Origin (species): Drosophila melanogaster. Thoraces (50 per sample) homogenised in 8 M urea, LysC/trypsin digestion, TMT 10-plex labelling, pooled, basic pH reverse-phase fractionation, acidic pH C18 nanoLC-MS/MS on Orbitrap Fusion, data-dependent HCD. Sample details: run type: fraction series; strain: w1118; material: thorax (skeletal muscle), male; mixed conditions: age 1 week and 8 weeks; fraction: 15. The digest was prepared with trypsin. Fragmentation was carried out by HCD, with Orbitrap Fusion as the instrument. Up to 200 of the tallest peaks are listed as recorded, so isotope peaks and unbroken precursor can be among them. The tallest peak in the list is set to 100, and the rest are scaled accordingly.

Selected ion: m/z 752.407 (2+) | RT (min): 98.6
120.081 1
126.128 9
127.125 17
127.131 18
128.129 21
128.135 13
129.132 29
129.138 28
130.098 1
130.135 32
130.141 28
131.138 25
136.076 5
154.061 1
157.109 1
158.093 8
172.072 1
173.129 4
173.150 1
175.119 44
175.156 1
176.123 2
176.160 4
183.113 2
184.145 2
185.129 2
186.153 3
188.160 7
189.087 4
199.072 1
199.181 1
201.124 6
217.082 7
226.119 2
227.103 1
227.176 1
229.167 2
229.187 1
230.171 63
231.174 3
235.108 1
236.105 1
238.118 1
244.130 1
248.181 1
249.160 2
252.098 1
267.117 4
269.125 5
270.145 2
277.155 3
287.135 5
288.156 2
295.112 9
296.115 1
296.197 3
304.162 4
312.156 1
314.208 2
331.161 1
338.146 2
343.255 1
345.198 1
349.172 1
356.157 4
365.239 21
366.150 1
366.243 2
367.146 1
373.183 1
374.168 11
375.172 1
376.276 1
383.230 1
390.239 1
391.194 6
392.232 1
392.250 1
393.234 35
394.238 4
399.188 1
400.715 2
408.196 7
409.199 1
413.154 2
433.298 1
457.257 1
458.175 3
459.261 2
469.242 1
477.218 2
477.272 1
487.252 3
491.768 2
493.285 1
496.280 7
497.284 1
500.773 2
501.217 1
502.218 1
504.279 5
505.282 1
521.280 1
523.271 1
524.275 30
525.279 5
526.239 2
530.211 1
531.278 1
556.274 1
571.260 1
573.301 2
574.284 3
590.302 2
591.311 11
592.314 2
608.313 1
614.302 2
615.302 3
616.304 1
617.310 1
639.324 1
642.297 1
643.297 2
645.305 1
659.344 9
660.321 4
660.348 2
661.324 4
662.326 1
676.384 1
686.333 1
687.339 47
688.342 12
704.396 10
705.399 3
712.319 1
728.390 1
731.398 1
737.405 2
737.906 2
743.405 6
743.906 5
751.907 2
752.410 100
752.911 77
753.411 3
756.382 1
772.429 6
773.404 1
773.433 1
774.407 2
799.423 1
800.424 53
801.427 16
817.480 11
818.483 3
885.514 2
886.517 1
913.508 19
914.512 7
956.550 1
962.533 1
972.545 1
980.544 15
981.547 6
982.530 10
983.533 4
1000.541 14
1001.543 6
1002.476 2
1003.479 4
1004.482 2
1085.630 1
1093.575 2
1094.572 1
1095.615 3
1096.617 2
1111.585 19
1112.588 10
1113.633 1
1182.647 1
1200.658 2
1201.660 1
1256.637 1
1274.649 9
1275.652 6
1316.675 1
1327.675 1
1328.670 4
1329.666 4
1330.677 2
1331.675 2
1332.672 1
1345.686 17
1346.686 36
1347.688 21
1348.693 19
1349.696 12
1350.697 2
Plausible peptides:
#1 [+229.1629]-YMYLISLSER (prob. 0.99)
Molecular formula: C66[13C]4H111N14[15N]O19S
Matched intensity: 80%
Cleavages seen: 9 of 9
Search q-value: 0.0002
Measured neutral mass: 1502.799 Da
Assignments:
precursor++	752.410
precursor++ 13C	752.911
tag ion	230.171
b(4)	800.424
b(3)	687.339
y(1)	175.119
b(1)	393.234
reporter	130.135
b(2)	524.275
reporter	129.132
reporter	130.141
reporter	129.138
reporter	131.138
reporter	128.129
a(1)	365.239
y(9)	1111.585
b(5)	913.508
reporter	127.131
reporter	127.125
b(4) 13C	801.427
y(8)	980.544
b(6)	1000.541
reporter	128.135
b(3) 13C	688.342
y(3)-NH3	374.168
y(5)	591.311
y(7)	817.480
y(6)	704.396
b(6)-H2O	982.530
y(9) 13C	1112.588
a(3)	659.344
reporter	126.128
int(MY)	295.112
y(1)-NH3	158.093
int(MYL)	408.196
a(2)	496.280
int(SE)	217.082
b(5) 13C	914.512
precursor-H2O++	743.405
y(8) 13C	981.547
b(6) 13C	1001.543
a(4)	772.429
int(IS)	201.124
y(3)	391.194
precursor-H2O++ 13C	743.906
y(2)-NH3	287.135
y(4)	504.279
immonium Y	136.076
b(2) 13C	525.279
int(MY-CO)	267.117
y(2)	304.162
b(6)-H2O 13C	983.533
b(1) 13C	394.238
int(SE-CO)	189.087
int(IS-CO)	173.129
int(YL)	277.155
int(LIS-H2O)	296.197
y(7) 13C	818.483
tag ion 13C	231.174
y(5)-NH3	574.284
b(7)-H2O	1095.615
y(4)-NH3	487.252
precursor++ 13C2	753.411
y(6) 13C	705.399
int(LIS)	314.208
a(5)	885.514
int(SLS-H2O)	270.145
a(1) 13C	366.243
y(5) 13C	592.314
int(YL-CO)	249.160
int(IS-H2O)	183.113
int(SLS)	288.156
y(5)-H2O	573.301
a(3) 13C	660.348
b(8)	1200.658
y(1) 13C	176.123
b(7)-H2O 13C	1096.617
y(9)-H2O	1093.575
y(1)-H2O	157.109
int(YLIS)	477.272
a(4) 13C	773.433
int(MYLI)	521.280
a(6)	972.545
y(8)-H2O	962.533
int(LI)	227.176
int(LI-CO)	199.181
a(2) 13C	497.284
b(7)	1113.633
int(MYL) 13C	409.199
b(8)-H2O	1182.647
int(YLI)	390.239
y(3)-NH3 13C	375.172
y(3)-H2O	373.183
y(9)-H2O 13C	1094.572
y(4) 13C	505.282
a(5) 13C	886.517
b(8) 13C	1201.660
int(SE-H2O)	199.072
int(MY) 13C	296.115
a(7)	1085.630